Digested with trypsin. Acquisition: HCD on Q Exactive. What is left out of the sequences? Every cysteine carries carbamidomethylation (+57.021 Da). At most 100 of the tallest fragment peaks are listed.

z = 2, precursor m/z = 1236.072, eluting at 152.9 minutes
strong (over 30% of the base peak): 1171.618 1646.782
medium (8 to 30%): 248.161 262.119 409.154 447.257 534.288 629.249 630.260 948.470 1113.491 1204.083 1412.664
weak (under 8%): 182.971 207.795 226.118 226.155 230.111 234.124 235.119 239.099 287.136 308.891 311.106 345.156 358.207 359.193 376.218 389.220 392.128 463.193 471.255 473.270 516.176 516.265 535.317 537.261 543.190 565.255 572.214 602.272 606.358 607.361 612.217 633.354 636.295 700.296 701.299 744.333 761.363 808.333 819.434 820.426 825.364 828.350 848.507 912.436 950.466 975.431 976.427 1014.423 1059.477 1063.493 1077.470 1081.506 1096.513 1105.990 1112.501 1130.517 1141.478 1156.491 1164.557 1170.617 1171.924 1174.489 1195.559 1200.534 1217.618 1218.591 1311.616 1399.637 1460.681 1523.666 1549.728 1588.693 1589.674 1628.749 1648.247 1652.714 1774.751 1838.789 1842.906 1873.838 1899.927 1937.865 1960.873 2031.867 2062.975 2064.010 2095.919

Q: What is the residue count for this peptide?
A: The peptide is 21 residues long.

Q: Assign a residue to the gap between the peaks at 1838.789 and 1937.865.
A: The spacing comes out at 99.076. That corresponds to valine (V), residue mass 99.068.

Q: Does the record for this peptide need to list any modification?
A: Affirmative: oxidation on M3.

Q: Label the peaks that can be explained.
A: 248.16 y2, 376.22 y3, 447.26 y4, 534.29 y5, 633.35 y6, 819.43 y7, 948.47 y8, 1063.49 y9, 1164.56 y10, 1311.62 y11, 1412.66 y12, 1549.73 y13, 1646.78 y14, 1842.91 y16, 1899.93 y17, 950.47 y17++, 2062.98 y18, 262.12 b2, 409.15 b3, 572.21 b4, 629.25 b5, 825.36 b7, 1059.48 b9, 1523.67 b13, 1652.71 b14, 1838.79 b15, 1937.87 b16, 2095.92 b18, 1112.50 b19++, 358.21 y3-H2O, 359.19 y3-NH3, 1628.75 y14-H2O, 1096.51 y19-H2O++, 345.16 b3-CH4SO, 392.13 b3-NH3, 612.22 b5-NH3, 761.36 b7-CH4SO, 808.33 b7-NH3, 234.12 a2, 230.11 internal-QT, 235.12 internal-PH, 287.14 internal-SAQ, 311.11 internal-M[Oxidation]Y

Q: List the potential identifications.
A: NFM[Oxidation]YGPVPHTFTDEWVSAQTK
How sure: 99%
Alternatives: none

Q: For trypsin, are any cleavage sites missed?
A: Missed cleavages: none.

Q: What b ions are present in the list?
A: b2, b3, b4, b5, b7, b9, b13, b14, b15, b16, b18 and b19.

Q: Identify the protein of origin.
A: Cytochrome c oxidase subunit 4 isoform 1, mitochondrial (LOC100222254, A0A674HPN4), residues 418 to 438.

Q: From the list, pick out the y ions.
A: y2, y3, y4, y5, y6, y7, y8, y9, y10, y11, y12, y13, y14, y16, y17 and y18.